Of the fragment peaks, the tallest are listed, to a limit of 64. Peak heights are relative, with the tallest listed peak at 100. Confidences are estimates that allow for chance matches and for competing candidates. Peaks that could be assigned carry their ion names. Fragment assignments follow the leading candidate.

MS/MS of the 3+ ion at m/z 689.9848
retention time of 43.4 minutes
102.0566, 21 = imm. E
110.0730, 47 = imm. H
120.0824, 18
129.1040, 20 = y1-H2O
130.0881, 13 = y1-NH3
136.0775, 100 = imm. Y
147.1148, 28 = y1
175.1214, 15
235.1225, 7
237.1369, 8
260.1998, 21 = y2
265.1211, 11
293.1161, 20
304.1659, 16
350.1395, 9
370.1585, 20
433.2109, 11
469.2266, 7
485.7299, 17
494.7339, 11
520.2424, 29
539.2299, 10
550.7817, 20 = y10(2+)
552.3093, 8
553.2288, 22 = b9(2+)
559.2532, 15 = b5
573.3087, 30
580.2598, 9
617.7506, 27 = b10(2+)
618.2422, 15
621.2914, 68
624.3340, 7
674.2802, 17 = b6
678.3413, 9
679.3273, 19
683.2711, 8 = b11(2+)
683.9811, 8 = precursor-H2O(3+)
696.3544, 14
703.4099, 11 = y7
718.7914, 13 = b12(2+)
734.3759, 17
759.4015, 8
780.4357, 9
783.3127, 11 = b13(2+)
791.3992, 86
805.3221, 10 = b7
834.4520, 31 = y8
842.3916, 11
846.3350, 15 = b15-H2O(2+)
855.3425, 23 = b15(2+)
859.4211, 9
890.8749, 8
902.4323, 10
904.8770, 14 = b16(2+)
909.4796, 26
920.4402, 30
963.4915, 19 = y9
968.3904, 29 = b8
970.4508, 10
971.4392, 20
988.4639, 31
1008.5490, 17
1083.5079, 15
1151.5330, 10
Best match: TREGN[+0.9840]DMYHEMAESGVLK
Match confidence: fairly confident
Monoisotopic mass: 2066.9037 Da | Error: +13.9 ppm | Intensity explained: 44% | Bond coverage: 12 of 17 | Measured neutral mass: 2066.933 Da

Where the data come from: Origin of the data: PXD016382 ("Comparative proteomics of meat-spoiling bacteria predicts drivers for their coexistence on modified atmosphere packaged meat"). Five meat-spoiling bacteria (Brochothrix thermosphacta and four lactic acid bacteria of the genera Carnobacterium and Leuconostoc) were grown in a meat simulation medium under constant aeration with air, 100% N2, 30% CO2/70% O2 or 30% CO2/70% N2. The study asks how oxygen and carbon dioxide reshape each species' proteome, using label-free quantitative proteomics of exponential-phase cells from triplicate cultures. The proteins underwent trypsin digestion. These are HCD spectra acquired on Q Exactive HF-X.